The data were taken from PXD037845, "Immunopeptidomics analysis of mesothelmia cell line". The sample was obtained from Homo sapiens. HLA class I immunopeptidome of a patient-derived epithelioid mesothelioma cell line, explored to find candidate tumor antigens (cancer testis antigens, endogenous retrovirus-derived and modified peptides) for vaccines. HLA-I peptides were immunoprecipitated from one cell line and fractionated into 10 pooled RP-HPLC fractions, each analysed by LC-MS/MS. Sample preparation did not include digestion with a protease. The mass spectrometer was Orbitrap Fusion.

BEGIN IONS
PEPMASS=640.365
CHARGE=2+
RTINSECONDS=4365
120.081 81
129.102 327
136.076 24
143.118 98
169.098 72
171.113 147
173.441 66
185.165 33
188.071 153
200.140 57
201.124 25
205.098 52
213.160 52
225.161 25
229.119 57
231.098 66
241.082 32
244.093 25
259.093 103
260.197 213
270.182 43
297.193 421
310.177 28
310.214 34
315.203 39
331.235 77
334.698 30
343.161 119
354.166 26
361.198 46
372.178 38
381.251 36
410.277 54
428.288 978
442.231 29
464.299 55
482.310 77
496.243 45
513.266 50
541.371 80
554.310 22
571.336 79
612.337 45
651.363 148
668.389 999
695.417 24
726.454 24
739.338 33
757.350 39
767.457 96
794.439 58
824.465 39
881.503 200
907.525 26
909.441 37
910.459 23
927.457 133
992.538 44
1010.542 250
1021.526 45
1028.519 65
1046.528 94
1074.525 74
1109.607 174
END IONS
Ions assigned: 205.10 y1 +W, 361.20 y2 +R, 571.34 y4 +PL, 668.39 y5 +P, 334.70 y5 2+, 767.46 y6 +V, 881.50 y7 +N, 1010.54 y8 +E, 1109.61 y9 +V, 171.11 b2 +AV, 270.18 b3 +V, 513.27 b5 +EN, 612.34 b6 +V, 554.31 y4-NH3, 651.36 y5-NH3, 992.54 y8-H2O, 496.24 b5-NH3, 143.12 a2, 343.16 internal-VEN, 442.23 internal-VVEN, 464.30 internal-PPLR
Plausible peptides:
* AVVENVPPLRW (0.99)
Modifications: none
Matched intensity: 41%
Bond coverage: 8 of 10
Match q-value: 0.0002
Protein's organism: Homo sapiens